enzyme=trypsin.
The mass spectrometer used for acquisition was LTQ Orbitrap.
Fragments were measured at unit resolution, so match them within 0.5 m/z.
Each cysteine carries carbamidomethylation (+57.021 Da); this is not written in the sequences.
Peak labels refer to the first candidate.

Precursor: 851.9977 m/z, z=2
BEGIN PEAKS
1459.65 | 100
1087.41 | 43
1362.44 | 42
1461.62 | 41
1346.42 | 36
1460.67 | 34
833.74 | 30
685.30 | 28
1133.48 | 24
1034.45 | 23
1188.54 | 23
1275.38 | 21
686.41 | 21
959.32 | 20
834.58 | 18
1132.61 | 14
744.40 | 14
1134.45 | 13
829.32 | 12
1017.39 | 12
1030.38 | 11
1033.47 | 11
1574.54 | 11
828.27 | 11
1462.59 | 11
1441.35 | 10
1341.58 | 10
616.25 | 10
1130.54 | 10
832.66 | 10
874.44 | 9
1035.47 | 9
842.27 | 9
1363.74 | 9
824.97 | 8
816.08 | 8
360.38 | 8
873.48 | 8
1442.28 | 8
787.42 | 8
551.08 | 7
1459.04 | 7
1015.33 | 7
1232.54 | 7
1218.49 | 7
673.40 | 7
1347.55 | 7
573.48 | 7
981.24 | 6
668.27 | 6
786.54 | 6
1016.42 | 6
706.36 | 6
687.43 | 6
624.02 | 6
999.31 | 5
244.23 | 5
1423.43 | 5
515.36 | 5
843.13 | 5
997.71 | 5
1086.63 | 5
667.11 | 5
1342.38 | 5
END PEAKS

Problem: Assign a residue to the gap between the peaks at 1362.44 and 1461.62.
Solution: The interval measures 99.18 and matches valine (V), residue mass 99.07.

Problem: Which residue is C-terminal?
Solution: Lysine, K.

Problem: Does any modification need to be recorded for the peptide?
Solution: No, there is none to report.

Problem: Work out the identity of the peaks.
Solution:
b14	1459.65
y10	1087.41
y13	1362.44
y14	1461.62
b13	1346.42
b14 isotope	1460.67
y11	1188.54
y12	1275.38
y8	959.32
b8	744.40
y7-17 or a9	829.32
b10	1017.39
y9	1030.38
y15	1574.54
y7-18	828.27
y14 isotope	1462.59
b6	616.25
b11	1130.54
b13 isotope	1347.55
y6-18	668.27
b10-18	999.31
y2	244.23
b5	515.36

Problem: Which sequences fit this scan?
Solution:
* KIVSSTGALCLSEIPK (99%)

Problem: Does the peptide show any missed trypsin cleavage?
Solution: The enzyme failed to cut after K1, giving a count of 1.

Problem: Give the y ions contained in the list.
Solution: y2, y8, y9, y10, y11, y12, y13, y14 and y15.